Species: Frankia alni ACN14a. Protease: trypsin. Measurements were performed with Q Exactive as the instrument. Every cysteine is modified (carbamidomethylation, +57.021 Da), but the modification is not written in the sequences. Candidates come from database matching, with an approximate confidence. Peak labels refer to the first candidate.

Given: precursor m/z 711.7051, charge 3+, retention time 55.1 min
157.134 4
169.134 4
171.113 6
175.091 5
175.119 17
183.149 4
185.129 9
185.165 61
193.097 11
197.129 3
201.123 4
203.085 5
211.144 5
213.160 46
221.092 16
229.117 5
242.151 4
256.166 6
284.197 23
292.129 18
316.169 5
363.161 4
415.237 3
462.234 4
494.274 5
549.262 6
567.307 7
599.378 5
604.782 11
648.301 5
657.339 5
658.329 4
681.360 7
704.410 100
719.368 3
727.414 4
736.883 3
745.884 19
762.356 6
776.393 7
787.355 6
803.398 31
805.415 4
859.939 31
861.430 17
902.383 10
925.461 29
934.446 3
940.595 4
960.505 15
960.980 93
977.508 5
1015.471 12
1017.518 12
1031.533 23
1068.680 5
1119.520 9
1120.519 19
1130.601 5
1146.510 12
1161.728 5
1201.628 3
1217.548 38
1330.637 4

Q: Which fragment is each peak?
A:
704.410  y6
960.980  y17++
185.165  a2
213.160  b2
803.398  y14++
859.939  y15++
925.461  y16++
284.197  b3
745.884  y13++
175.119  y1
221.092  internal GY
1017.518  y18++
193.097  internal GY-CO
185.129  internal LA
567.307  y10++
681.360  y12++
171.113  internal LG
211.144  internal PL
203.085  internal AM
229.117  internal LD
494.274  y4
175.091  internal AM-CO
977.508  y9
316.169  internal LAM
201.123  internal LD-CO
157.134  internal LA-CO
183.149  internal PL-CO
415.237  b4
736.883  y13-H2O++

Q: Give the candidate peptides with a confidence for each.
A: VLAMLDEVERTGDPLGYVR (confidence 0.99)

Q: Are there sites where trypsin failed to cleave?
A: Uncut after R10; total 1.

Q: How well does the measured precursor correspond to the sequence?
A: Compared with the calculated m/z (711.7051), the error amounts to -0.1 ppm.

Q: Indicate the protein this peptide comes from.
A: Putative citrate synthase 2 (FRAAL0109, Q0RUF1), residues 217 to 235.

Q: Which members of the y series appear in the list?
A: y1, y4, y6, y9, y10, y12, y13, y14, y15, y16, y17 and y18.